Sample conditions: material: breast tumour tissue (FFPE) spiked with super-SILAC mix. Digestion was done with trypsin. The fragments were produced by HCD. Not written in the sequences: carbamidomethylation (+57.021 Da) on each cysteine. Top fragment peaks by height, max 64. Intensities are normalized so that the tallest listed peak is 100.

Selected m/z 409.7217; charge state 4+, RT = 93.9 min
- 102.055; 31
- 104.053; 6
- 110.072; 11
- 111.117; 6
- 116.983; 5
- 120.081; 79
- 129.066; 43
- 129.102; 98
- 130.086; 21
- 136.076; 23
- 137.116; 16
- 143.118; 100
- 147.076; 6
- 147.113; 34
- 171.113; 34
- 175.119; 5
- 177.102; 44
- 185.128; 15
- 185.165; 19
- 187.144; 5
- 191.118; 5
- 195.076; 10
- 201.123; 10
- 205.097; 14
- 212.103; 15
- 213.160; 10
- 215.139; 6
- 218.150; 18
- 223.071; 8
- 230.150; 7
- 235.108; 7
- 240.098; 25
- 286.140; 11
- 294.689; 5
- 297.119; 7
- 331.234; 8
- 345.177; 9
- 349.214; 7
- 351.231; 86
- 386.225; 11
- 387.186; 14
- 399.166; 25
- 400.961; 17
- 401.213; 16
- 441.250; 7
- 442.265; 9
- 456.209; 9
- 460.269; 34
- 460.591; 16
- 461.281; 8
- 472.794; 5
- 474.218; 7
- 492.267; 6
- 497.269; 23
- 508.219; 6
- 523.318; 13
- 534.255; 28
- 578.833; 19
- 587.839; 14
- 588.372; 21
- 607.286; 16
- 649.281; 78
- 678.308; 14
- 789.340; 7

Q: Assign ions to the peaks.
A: y1 at 147.113, y2 at 218.150, y3 at 331.234, y5 at 588.372, y5^2 at 294.689, y6^2 at 351.231, y8^2 at 472.794, y9^2 at 523.318, y9^3 at 349.214, y10^2 at 587.839, y11^3 at 441.250, y1-18 at 129.102, y1-17 at 130.086, y2-17 at 201.123, y4-18 at 442.265, y10-18^2 at 578.833, b2-18 at 240.098, b3-18 at 297.119, a1 at 102.055, int. TKD at 345.177, int. ETKD at 474.218, imm. F at 120.081

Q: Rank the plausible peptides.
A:
1) EQGFETKDIKEIAK 99%

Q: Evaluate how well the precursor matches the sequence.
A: That is an error of +3.7 ppm, since the calculated m/z is 409.7202.

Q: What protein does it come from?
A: Adenosine kinase (ADK, P55263), residues 250 to 263.

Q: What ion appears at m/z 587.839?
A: The ion observed at m/z 587.839 is y10^2. It represents the last 10 residues (ETKDIKEIAK), charge 2+.

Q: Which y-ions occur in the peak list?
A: y1, y2, y3, y5, y6, y8, y9, y10 and y11.